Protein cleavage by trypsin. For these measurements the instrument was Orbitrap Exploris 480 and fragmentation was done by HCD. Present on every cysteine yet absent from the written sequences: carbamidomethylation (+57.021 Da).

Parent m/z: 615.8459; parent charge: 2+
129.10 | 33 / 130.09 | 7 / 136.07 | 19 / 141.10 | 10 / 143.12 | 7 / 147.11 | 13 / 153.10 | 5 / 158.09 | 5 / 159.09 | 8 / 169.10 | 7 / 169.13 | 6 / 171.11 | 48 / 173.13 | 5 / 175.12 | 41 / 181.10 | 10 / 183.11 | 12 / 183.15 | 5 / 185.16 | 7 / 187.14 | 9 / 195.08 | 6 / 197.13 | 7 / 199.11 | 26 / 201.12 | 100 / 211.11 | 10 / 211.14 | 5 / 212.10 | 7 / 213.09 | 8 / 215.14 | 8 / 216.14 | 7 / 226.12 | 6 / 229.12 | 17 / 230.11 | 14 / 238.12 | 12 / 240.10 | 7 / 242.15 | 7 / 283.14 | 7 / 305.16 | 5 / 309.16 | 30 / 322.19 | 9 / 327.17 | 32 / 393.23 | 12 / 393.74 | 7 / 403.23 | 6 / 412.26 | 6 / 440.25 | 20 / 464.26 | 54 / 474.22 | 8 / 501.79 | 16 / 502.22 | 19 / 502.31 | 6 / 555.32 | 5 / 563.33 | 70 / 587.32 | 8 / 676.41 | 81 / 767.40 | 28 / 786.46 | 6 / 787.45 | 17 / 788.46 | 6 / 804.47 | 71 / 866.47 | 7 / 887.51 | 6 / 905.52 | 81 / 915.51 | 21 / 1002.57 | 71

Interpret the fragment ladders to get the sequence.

The uncharged mass of the precursor at m/z 615.8459 (2+) is 1229.677 Da.

y ladder, read from the C-terminal end, beginning with water plus a proton (19.018):
y1 175.12: +156.10 = R
y2 322.19: +147.07 = F
y3 393.23: +71.04 = A
y4 464.26: +71.03 = A
y5 563.33: +99.07 = V
y6 676.41: +113.08 = L/I
y7 804.47: +128.06 = Q
y8 905.52: +101.05 = T
y9 1002.57: +97.05 = P
From: last y ion; to: whole peptide (MH+); difference: 228.11 = maybe D + L/I, or E + V; order not shown

Reading, N- to C-terminus: [228.11]PTQLVAAFR (unresolved stretches are given as masses). L is written for L/I.

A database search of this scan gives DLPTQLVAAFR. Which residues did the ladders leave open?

The gap of 228.11 is DL, calculated 228.111.
Total: 1229.677 Da calculated, 1229.677 Da from the precursor.

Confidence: secure
Fragment matches:
m/z 143.12: internal VA-CO
m/z 158.09: y(1)-NH3
m/z 171.11: internal VA
m/z 175.12: y(1)
m/z 181.10: internal PT-H2O
m/z 183.15: internal LP-CO
m/z 199.11: internal PT
m/z 201.12: a(2)
m/z 211.11: b(2)-H2O
m/z 211.14: internal LP
m/z 212.10: internal TQ-H2O
m/z 229.12: b(2)
m/z 230.11: internal TQ
m/z 242.15: internal QL
m/z 305.16: y(2)-NH3
m/z 309.16: internal PTQ-H2O
m/z 322.19: y(2)
m/z 327.17: internal PTQ
m/z 393.23: y(3)
m/z 412.26: internal QLVA
m/z 440.25: internal LPTQ
m/z 464.26: y(4)
m/z 501.79: y(9)++
m/z 563.33: y(5)
m/z 676.41: y(6)
m/z 787.45: y(7)-NH3
m/z 804.47: y(7)
m/z 887.51: y(8)-H2O
m/z 905.52: y(8)
m/z 1002.57: y(9)